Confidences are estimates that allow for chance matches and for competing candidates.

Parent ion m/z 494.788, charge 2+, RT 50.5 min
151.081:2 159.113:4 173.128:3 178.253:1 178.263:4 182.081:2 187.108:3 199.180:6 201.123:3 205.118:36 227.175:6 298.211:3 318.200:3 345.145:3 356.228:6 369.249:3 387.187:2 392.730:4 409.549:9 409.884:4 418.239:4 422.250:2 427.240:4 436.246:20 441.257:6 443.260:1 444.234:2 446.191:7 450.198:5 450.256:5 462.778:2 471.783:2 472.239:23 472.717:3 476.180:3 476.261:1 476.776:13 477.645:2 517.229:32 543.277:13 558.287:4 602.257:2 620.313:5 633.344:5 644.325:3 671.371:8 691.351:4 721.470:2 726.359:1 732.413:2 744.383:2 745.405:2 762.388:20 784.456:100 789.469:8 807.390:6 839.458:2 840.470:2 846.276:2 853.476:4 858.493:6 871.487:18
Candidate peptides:
1) KQVSDLISV 99%
Modifications: none | Theoretical neutral mass: 987.5601 Da | Bond coverage: 7 of 8 | From protein: Probable ATP-dependent RNA helicase DDX5 (DDX5, P17844) | Position in protein: 451-459 | Organism: Homo sapiens | Residues whose order the peaks leave open: K1-Q2
Labelled peaks:
* 784.456 = b7
* 205.118 = y2
* 436.246 = b8 2+
* 871.487 = b8
* 671.371 = b6
* 356.228 = b3
* 199.180 = internal-LI-CO
* 227.175 = internal-LI
* 633.344 = y6
* 427.240 = b8-H2O 2+
* 558.287 = b5
* 392.730 = b7 2+
* 853.476 = b8-H2O
* 318.200 = y3
* 201.123 = internal-IS
* 173.128 = internal-IS-CO
* 187.108 = y2-H2O
* 732.413 = y7
* 443.260 = b4

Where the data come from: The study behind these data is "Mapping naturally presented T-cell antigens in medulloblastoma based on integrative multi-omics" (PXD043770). The sample material stems from Homo sapiens. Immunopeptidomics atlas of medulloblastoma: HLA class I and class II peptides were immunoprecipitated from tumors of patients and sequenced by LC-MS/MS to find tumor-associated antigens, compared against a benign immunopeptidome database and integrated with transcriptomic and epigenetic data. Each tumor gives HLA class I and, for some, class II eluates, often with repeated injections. Which protease was used? None; the peptides were measured undigested. Acquisition: CID on Orbitrap Fusion Lumos.